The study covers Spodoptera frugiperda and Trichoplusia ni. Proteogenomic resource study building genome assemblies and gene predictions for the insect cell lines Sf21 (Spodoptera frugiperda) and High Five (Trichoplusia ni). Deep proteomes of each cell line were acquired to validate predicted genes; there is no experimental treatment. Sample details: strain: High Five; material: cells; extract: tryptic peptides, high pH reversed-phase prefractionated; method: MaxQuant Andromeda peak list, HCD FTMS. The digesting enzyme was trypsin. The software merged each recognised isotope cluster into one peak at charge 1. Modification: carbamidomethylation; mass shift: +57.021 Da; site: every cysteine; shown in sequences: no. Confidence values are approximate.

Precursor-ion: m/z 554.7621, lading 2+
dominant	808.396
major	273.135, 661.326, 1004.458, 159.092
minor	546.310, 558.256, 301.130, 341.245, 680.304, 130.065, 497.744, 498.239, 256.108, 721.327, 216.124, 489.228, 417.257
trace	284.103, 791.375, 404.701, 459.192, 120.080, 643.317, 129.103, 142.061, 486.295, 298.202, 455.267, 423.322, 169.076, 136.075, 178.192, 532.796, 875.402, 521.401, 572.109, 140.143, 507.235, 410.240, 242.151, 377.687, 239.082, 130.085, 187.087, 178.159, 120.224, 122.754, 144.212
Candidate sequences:
* NWFDENRK (very high, 99%)
Theoretical neutral mass: 1107.5098 Da
Intensity explained: 62%
Neutral mass: 1107.510 Da
Residues whose order the peaks leave open: D4-E5, N6-K8
Fragment ions:
120.080  imm. F
129.103  y1-18
130.085  y1-17
159.092  imm. W
273.135  a2
284.103  b2-17
301.130  b2
404.701  y6(2+)
417.257  y3
489.228  y7-17(2+)
497.744  y7(2+)
643.317  y5-18
661.326  y5
791.375  y6-17
808.396  y6